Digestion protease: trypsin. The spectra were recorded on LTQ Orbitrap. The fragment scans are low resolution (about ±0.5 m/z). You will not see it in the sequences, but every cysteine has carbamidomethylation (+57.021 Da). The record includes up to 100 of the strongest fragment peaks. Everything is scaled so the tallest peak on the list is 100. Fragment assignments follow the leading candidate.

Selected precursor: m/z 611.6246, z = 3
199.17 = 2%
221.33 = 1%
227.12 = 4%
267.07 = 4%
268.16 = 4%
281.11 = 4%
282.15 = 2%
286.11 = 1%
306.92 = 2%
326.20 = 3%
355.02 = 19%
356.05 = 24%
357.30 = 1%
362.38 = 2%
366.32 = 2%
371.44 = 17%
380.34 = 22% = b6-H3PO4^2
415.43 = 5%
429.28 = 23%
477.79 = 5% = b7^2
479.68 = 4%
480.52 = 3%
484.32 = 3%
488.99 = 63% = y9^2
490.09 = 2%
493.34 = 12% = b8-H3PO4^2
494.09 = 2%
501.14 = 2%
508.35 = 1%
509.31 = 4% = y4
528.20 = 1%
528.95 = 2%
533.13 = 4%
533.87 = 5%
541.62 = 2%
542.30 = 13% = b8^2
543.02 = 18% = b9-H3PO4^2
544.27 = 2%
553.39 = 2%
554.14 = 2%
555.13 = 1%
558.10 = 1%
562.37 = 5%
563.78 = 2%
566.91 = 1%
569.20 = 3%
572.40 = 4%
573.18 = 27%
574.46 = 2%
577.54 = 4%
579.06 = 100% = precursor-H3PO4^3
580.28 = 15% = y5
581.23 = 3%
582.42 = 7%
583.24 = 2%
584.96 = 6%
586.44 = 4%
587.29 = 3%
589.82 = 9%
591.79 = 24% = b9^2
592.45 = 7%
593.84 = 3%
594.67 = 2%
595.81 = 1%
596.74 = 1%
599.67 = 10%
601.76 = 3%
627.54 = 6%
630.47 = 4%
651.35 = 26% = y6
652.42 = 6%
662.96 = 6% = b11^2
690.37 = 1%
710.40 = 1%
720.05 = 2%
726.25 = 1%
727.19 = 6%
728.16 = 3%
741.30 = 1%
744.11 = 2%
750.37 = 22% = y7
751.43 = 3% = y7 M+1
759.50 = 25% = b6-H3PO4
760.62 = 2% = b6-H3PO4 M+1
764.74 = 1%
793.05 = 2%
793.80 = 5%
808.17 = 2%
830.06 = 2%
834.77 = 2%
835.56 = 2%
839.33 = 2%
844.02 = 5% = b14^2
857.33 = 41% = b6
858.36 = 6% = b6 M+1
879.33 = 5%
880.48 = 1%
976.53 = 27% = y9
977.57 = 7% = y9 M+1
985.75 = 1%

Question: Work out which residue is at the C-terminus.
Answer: It is lysine (K).

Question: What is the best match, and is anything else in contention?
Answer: RKFS(ph)EEPEVAANFTK (99%)

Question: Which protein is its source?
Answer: Nucleolar protein 56 (Nop56, Q9D6Z1), residues 551 to 565.

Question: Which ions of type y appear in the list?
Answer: y4, y5, y6, y7 and y9.